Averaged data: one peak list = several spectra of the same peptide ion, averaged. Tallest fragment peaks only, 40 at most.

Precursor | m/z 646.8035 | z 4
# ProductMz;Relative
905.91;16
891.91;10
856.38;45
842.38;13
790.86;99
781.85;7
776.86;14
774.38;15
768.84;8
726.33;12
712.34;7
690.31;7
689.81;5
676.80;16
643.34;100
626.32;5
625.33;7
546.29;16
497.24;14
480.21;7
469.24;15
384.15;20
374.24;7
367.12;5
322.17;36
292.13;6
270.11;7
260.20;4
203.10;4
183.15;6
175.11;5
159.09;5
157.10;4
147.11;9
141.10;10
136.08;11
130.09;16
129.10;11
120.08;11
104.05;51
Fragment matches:
| m/z | ion |
|---|---|
| 147.11 | y1 |
| 260.20 | y2 |
| 374.24 | y3 |
| 546.29 | y5 |
| 643.34 | y6 |
| 322.17 | y6++ |
| 774.38 | y7 |
| 203.10 | b2 |
| 129.10 | y1-H2O |
| 130.09 | y1-NH3 |
| 625.33 | y6-H2O |
| 626.32 | y6-NH3 |
| 175.11 | a2 |
| 157.10 | internal-GV |
| 270.11 | internal-PGD |
| 384.15 | internal-PGDN |
| 497.24 | internal-PGDNI |
| 104.05 | immonium M |
Assignment: TTDVTGTIELPEGVEMVMPGDNIK with a potassium ion in place of a proton (+37.956 Da) (unlocalised)
Assignment confidence: high, 90%

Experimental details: Material from Escherichia coli was analysed. Fragmentation = HCD.